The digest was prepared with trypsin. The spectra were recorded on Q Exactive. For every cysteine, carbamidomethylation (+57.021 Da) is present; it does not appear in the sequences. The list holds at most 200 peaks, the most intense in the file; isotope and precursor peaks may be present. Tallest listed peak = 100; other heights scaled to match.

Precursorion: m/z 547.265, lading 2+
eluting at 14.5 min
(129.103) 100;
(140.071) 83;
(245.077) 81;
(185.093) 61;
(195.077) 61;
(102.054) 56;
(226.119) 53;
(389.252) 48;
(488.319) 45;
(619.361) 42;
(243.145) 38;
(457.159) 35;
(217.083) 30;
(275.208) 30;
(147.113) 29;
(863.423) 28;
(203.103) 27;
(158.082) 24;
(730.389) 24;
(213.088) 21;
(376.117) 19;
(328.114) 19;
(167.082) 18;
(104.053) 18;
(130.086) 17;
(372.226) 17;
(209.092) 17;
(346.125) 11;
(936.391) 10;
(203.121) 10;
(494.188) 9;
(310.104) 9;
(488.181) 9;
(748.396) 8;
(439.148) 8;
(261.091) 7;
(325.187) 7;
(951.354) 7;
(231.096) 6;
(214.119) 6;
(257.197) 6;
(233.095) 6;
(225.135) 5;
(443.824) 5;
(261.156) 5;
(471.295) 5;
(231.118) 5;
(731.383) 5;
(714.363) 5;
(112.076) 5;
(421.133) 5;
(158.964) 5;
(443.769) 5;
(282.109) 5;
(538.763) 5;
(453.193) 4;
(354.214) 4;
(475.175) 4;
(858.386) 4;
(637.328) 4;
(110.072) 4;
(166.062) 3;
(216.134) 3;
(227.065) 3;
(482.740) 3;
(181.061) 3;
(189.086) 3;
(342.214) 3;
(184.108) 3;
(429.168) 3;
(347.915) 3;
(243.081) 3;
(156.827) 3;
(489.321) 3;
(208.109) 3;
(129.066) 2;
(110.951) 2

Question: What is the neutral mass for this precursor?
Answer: 1092.515 Da, i.e. (m/z − 1.00728) × 2.

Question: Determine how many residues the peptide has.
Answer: Number of residues: 9.

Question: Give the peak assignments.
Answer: y1-18 129.103, a1 102.054, y3 389.252, y4 488.319, y5 619.361, b4-18 457.159, y2 275.208, y1 147.113, y7 863.423, a2 203.103, y6-18 730.389, b2-18 213.088, int(DEM) 376.117, b3-18 328.114, imm. M 104.053, y1-17 130.086, y3-17 372.226, b3 346.125, y6 748.396, b2 231.096, y2-18 257.197, y4-17 471.295, y6-17 731.383, b4 475.175, y8(2+) 482.740, int(VNK) 342.214, y4+i 489.321

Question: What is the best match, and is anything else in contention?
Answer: ETDEMVNKK
Est. probability: 0.99

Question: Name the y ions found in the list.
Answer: y1, y2, y3, y4, y5, y6, y7 and y8.

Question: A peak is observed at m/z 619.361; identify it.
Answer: m/z 619.361 = y5; the last 5 residues (MVNKK), charge 1+.

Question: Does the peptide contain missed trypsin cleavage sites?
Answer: No cut occurred after K8, so the count is 1.

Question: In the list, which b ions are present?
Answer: b2, b3 and b4.